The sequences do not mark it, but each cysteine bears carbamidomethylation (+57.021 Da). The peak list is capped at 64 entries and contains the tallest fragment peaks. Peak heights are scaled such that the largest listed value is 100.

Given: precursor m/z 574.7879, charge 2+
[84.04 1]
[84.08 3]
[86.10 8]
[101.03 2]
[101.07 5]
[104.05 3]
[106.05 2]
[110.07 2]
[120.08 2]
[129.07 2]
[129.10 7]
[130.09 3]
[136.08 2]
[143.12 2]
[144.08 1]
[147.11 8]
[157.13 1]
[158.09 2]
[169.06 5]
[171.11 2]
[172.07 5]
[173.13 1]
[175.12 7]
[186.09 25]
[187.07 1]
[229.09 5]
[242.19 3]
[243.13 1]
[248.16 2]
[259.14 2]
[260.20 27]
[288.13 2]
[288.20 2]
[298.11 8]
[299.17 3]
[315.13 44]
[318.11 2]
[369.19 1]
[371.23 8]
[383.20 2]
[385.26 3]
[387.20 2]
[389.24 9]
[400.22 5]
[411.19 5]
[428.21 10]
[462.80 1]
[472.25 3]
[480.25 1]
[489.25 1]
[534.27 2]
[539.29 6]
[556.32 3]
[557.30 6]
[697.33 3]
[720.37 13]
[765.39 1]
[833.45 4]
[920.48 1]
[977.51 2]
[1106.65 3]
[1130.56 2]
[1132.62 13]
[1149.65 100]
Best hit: [Carbamyl]-GAGSIFTSHTK 85%; else something else 15%
Theoretical neutral mass: 1147.5622 Da
Mass error: -0.8 ppm
Cleavages seen: 8 of 10
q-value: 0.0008
Taxon: Nematostella vectensis
Neutral mass: 1147.561 Da
Residues the ladder does not order: F6-T7, S8-H9
What each peak is:
[84.04 1] = unknown
[84.08 3] = immonium K-NH3
[86.10 8] = immonium L/I
[101.03 2] = b1
[101.07 5] = unknown
[104.05 3] = unknown
[106.05 2] = unknown
[110.07 2] = immonium H
[120.08 2] = immonium F
[129.07 2] = unknown
[129.10 7] = y1-H2O
[130.09 3] = y1-NH3
[136.08 2] = unknown
[143.12 2] = unknown
[144.08 1] = a2
[147.11 8] = y1
[157.13 1] = unknown
[158.09 2] = unknown
[169.06 5] = unknown
[171.11 2] = unknown
[172.07 5] = b2
[173.13 1] = unknown
[175.12 7] = unknown
[186.09 25] = unknown
[187.07 1] = unknown
[229.09 5] = b3
[242.19 3] = unknown
[243.13 1] = unknown
[248.16 2] = y2
[259.14 2] = unknown
[260.20 27] = unknown
[288.13 2] = unknown
[288.20 2] = unknown
[298.11 8] = b4-H2O
[299.17 3] = unknown
[315.13 44] = unknown
[318.11 2] = unknown
[369.19 1] = unknown
[371.23 8] = unknown
[383.20 2] = unknown
[385.26 3] = unknown
[387.20 2] = unknown
[389.24 9] = unknown
[400.22 5] = unknown
[411.19 5] = unknown
[428.21 10] = unknown
[462.80 1] = unknown
[472.25 3] = y4
[480.25 1] = y9-H2O++
[489.25 1] = y9++
[534.27 2] = unknown
[539.29 6] = unknown
[556.32 3] = unknown
[557.30 6] = unknown
[697.33 3] = unknown
[720.37 13] = y6
[765.39 1] = unknown
[833.45 4] = y7
[920.48 1] = y8
[977.51 2] = y9
[1106.65 3] = unknown
[1130.56 2] = unknown
[1132.62 13] = unknown
[1149.65 100] = unknown

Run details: The sample comes from Nematostella vectensis. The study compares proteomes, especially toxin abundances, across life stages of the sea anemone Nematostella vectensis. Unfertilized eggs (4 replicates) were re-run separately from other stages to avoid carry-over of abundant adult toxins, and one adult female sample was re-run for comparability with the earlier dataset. Protease: trypsin. Instrument used: Q Exactive. Fragments with a clear isotope pattern were recalculated as singly charged ions.